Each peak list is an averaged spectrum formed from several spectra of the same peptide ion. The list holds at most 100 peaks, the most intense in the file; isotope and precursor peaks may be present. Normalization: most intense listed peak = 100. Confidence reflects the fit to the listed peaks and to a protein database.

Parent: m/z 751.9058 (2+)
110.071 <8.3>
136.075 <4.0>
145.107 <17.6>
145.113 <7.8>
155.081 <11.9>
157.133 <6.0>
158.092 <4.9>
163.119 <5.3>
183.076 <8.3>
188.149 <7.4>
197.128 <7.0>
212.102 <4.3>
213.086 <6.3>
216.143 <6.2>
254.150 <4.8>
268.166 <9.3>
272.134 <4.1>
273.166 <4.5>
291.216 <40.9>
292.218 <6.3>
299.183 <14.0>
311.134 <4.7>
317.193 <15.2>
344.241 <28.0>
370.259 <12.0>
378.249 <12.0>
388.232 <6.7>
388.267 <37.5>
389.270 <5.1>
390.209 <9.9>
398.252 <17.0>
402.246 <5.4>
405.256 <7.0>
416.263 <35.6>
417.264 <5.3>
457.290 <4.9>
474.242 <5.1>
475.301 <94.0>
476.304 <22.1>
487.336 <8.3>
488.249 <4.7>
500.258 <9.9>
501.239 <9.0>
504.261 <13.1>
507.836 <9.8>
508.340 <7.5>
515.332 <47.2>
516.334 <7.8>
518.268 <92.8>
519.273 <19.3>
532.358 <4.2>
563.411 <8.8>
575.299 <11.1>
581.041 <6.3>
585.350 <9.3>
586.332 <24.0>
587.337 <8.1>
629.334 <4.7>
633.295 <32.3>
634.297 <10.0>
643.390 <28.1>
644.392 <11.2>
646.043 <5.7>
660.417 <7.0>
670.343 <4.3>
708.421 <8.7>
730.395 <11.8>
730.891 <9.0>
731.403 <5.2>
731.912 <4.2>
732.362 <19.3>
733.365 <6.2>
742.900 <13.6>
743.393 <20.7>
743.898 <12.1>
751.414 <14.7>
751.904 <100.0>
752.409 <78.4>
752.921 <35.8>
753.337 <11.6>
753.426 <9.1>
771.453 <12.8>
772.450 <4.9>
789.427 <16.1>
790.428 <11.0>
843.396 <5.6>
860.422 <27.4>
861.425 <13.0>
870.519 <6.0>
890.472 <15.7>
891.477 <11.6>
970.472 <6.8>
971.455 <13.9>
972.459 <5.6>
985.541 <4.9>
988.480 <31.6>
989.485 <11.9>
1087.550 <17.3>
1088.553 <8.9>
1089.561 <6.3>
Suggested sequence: (+144.10)-ATVVQQVDQTNR
Probability correct: 0.99
Modifications: an iTRAQ 4-plex tag on the N-terminus | Formula: C59[13C]3H107N20[15N]O22 | Monoisotopic mass: 1501.7971 Da | Share of listed intensity explained: 61% | Residues whose order the peaks leave open: T10-R12
Assigned peaks: intact tag = 145.107 | y1-NH3 = 158.092 | a1 = 188.149 | b1 = 216.143 | y2-NH3 = 272.134 | b2-H2O = 299.183 | b2 = 317.193 | a3 = 388.267 | a3 M+1 = 389.270 | y3 = 390.209 | b3-H2O = 398.252 | b3 = 416.263 | b3 M+1 = 417.264 | a4 = 487.336 | y4-H2O = 500.258 | y4-NH3 = 501.239 | b4 = 515.332 | b4 M+1 = 516.334 | y4 = 518.268 | y4 M+1 = 519.273 | y5 = 633.295 | y5 M+1 = 634.297 | b5 = 643.390 | b5 M+1 = 644.392 | y6 = 732.362 | y6 M+1 = 733.365 | precursor-H2O^2 = 742.900 | precursor-NH3^2 = 743.393 | precursor-NH3^2 M+1 = 743.898 | precursor^2 = 751.904 | precursor^2 M+1 = 752.409 | precursor^2 M+2 = 752.921 | precursor^2 M+3 = 753.426 | b6 = 771.453 | b6 M+1 = 772.450 | y7-NH3 = 843.396 | y7 = 860.422 | y7 M+1 = 861.425 | b7 = 870.519 | y8-H2O = 970.472 | y8-NH3 = 971.455 | y8-NH3 M+1 = 972.459 | b8 = 985.541 | y8 = 988.480 | y8 M+1 = 989.485 | y9 = 1087.550 | y9 M+1 = 1088.553 | y9 M+2 = 1089.561

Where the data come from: Organism: Plasmodium falciparum. Peptides were fragmented with HCD.